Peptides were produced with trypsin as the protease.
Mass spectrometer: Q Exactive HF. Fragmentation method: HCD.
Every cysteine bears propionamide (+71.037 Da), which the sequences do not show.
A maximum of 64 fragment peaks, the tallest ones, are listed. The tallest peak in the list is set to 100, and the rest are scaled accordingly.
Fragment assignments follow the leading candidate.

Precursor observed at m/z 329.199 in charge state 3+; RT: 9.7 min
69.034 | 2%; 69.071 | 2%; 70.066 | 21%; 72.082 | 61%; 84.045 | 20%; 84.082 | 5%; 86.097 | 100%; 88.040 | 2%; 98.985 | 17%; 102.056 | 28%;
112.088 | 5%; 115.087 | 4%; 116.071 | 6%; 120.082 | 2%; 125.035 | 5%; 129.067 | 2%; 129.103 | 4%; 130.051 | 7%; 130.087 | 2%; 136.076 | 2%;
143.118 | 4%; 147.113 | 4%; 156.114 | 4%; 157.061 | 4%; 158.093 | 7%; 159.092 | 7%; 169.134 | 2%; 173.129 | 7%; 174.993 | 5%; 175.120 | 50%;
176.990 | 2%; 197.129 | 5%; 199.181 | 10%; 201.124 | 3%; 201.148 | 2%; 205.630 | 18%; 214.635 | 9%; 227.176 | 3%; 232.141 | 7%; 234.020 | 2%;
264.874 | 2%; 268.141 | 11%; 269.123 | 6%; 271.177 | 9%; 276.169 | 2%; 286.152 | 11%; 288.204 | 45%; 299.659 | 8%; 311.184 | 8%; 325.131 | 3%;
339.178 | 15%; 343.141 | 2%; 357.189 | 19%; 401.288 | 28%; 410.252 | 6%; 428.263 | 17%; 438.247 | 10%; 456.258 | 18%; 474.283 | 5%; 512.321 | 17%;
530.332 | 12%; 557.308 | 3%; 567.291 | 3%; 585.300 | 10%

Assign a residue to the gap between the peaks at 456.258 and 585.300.
gap=129.042; residue=glutamate (E); residue mass=129.043

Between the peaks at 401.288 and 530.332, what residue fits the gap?
Between the peaks lies a gap of 129.044, matching glutamate (E), for which the residue mass is 129.043.

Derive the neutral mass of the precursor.
984.575 Da, from (m/z − 1.00728) × 3.

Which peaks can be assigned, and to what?
72.082  immonium V
84.045  immonium E-H2O
86.097  immonium L/I
102.056  a1
112.088  immonium R-NH3
158.093  y1-NH3
175.120  y1
199.181  int LL-CO
201.148  y3^2+
227.176  int LL
268.141  b2-H2O
269.123  b2-NH3
271.177  y2-NH3
286.152  b2
288.204  y2
339.178  b3-H2O
357.189  b3
401.288  y3
428.263  a4
438.247  b4-H2O
456.258  b4
512.321  y4-H2O
530.332  y4
557.308  a5
567.291  b5-H2O
585.300  b5

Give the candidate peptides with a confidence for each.
ERAVELLR (very high)

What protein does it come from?
Proteasome subunit beta type-2 (PSMB2, P49721), residues 154 to 161.

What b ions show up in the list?
b2, b3, b4 and b5.

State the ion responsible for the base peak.
At m/z 86.097: immonium L/I, corresponding to the immonium ion of leucine or isoleucine.